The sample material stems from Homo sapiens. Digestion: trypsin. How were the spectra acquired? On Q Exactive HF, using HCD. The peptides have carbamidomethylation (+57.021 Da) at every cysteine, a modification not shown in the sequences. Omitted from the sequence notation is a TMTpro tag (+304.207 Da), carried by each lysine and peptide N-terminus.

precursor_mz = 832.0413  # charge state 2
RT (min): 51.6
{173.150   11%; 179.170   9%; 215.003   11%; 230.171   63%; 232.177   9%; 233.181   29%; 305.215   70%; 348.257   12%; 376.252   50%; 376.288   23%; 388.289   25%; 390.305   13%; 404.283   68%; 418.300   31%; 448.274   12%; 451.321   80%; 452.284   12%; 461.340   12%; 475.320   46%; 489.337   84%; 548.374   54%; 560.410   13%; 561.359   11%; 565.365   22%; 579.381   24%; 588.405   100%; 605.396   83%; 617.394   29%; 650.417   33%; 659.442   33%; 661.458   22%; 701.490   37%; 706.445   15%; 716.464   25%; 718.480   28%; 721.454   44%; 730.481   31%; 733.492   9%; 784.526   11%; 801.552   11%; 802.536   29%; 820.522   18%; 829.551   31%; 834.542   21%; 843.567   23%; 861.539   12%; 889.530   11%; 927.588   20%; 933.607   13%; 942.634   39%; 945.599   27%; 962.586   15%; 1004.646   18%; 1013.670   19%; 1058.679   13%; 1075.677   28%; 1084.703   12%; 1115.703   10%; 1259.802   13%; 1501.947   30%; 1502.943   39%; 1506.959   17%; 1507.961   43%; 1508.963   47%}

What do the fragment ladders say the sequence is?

The precursor appears at m/z 832.0413 with charge 2+; its neutral mass is 1662.068 Da.

y series read C-terminus first; origin at water plus a proton (19.018):
y1 451.321: +432.303 = K(+304.21)
y2 579.381: +128.060 = Q
y3 650.417: +71.036 = A
y4 721.454: +71.037 = A
y5 834.542: +113.088 = L/I
y7 1004.646: +170.104 = a mass that would fit A + V, or G + L/I
y8 1075.677: +71.031 = A
y10 1259.802: +184.125 = a mass that would fit A + L/I
Interval from the last y ion to the full peptide (MH+): 403.27 = V with the terminal +304.21

Beginning at a proton (1.007), read the b ions from the N-terminus:
b1 404.283: +403.276 = V with the terminal +304.21
b2 475.320: +71.037 = A
b3 588.405: +113.085 = L/I
b4 659.442: +71.037 = A
b5 716.464: +57.022 = G
b6 829.551: +113.087 = L/I
b7 942.634: +113.083 = L/I
b8 1013.670: +71.036 = A
b9 1084.703: +71.033 = A
From: last b ion; to: whole peptide (MH+ - H2O); difference: 560.36 = a mass that would fit K(+304.21) + Q

Result: VALAGLLAAQK, 1662.069 Da (calculated). The mass differences alone cannot distinguish L from I.

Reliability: 0.99
Assignments: 305.215: cleaved tag; 376.288: a1; 404.283: b1; 451.321: y1; 475.320: b2; 560.410: a3; 579.381: y2; 588.405: b3; 650.417: y3; 659.442: b4; 716.464: b5; 721.454: y4; 801.552: a6; 829.551: b6; 834.542: y5; 942.634: b7; 1004.646: y7; 1013.670: b8; 1075.677: y8; 1084.703: b9; 1259.802: y10